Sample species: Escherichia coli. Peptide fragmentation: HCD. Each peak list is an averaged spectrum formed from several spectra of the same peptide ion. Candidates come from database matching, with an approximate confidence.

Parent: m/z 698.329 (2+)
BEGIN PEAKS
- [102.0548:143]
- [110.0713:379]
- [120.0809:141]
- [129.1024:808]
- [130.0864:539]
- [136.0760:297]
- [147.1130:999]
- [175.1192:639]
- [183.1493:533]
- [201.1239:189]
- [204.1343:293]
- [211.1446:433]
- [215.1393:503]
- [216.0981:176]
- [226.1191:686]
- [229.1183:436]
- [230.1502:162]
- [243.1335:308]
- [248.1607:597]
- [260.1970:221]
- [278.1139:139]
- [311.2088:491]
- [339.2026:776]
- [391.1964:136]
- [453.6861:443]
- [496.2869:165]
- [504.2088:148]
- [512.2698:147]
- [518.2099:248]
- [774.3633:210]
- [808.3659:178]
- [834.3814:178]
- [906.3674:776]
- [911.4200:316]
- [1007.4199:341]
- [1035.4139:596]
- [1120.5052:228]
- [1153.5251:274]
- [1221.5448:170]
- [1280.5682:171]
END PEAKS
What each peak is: y1+ at 147.1130, y2+ at 248.1607, y6+ at 774.3633, y7+ at 911.4200, y9+ at 1153.5251, b2+ at 243.1335, b7+ at 906.3674, b7++ at 453.6861, b8+ at 1035.4139, b8++ at 518.2099, y1-H2O+ at 129.1024, y1-NH3+ at 130.0864, y2-H2O+ at 230.1502, a2+ at 215.1393, a8+ at 1007.4199, E immonium at 102.0548, H immonium at 110.0713, F immonium at 120.0809
Candidate sequences:
  LENQHFDEITK and a sodium ion in place of a proton (+21.982 Da), position not fixed by the fragments (99%)
Protein: Cytochrome bo(3) ubiquinol oxidase subunit 1 (cyoB, P0ABI8)
Organism: Escherichia coli